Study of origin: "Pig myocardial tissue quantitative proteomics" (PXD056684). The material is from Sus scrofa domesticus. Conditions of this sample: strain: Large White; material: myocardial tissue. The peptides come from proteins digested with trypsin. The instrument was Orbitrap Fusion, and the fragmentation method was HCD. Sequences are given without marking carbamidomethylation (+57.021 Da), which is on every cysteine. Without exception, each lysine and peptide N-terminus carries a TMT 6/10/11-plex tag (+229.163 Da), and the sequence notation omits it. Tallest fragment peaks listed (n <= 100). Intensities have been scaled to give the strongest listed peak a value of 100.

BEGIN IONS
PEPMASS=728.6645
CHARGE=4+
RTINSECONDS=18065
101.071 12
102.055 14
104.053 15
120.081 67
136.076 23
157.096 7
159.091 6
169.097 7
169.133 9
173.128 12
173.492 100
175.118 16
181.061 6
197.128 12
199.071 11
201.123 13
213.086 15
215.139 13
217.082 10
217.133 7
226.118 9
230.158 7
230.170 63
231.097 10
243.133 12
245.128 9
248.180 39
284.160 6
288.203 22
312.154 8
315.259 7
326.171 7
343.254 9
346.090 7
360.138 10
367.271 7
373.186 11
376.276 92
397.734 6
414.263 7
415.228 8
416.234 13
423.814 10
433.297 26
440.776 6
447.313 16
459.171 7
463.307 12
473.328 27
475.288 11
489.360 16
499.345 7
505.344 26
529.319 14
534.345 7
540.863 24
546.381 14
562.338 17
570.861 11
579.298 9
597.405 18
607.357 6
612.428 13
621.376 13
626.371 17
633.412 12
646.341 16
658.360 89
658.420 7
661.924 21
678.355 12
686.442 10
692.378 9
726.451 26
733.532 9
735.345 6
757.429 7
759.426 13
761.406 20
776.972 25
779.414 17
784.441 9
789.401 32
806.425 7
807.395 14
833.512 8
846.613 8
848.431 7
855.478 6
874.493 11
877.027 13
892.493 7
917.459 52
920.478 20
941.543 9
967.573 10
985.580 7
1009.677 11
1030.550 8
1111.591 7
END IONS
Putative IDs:
  ADLEMQIESLTEELAYLKK | almost certain
Modified residues: only the fixed ones; Theoretical neutral mass: 2910.6232 Da; Error: +1.9 ppm; Intensity explained: 42%; Cleavages seen: 17 of 18; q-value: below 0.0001; Source protein: Keratin, type I cytoskeletal 10 (KRT10, P13645); Organism: Homo sapiens; Neutral mass: 2910.629 Da; Order not shown by the fragments: A1-D2
Identified fragments: 101.071 (immonium Q); 102.055 (immonium E); 104.053 (immonium M); 136.076 (immonium Y); 230.170 (whole tag); 360.138 (internal-TEE); 367.271 (y2^2); 376.276 (y1); 416.234 (b2); 423.814 (y3^2); 505.344 (y4^2); 529.319 (b3); 540.863 (y5^2); 597.405 (y6^2); 658.360 (b4); 661.924 (y7^2); 726.451 (y8^2); 733.532 (y2); 761.406 (a5); 776.972 (y9^2); 789.401 (b5); 833.512 (y10^2); 846.613 (y3); 877.027 (y11^2); 917.459 (b6); 941.543 (y12^2); 1009.677 (y4); 1030.550 (b7)